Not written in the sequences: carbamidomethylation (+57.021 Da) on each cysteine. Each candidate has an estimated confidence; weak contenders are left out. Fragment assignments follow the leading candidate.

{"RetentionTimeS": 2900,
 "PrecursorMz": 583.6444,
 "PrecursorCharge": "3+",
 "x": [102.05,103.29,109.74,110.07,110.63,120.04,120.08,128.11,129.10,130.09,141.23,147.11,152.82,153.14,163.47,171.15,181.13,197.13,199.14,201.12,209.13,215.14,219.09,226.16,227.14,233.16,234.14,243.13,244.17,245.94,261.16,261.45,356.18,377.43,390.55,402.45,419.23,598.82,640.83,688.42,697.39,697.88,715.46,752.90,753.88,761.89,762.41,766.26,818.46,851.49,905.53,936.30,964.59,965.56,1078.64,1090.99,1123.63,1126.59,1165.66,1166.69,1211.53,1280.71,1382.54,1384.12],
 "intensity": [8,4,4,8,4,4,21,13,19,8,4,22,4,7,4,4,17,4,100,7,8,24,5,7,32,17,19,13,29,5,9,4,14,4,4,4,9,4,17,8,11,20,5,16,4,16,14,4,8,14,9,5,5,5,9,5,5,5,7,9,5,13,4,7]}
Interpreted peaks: 147.11 -> y1 +K, 234.14 -> y2 +S, 419.23 -> y4 +GQ, 688.42 -> y6 +RI, 640.83 -> y11++, 761.89 -> y13++ +EL, 227.14 -> b2 +[Acetyl]-AL, 356.18 -> b3 +E, 129.10 -> y1-H2O, 130.09 -> y1-NH3, 752.90 -> y13-H2O++, 209.13 -> b2-H2O, 199.14 -> a2, 102.05 -> imm. E
Suggested sequence: [Acetyl]-ALELDSNLYRIGQSK
Conf.: 0.99
Elemental formula: C76H125N21O26
Calculated monoisotopic mass: 1747.9105 Da
Precursor mass error: +0.5 ppm
Matched intensity: 42%
Bond coverage: 7 of 14
Taxon: Homo sapiens
Measured neutral mass: 1747.911 Da
Residues whose order the peaks leave open: A1-L2, D5-Y9, R10-I11, G12-Q13

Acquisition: Origin (species): Homo sapiens. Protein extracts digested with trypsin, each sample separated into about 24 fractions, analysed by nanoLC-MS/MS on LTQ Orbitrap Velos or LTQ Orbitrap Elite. Digestion of the proteins employed trypsin. Tandem mass spectra were obtained by HCD.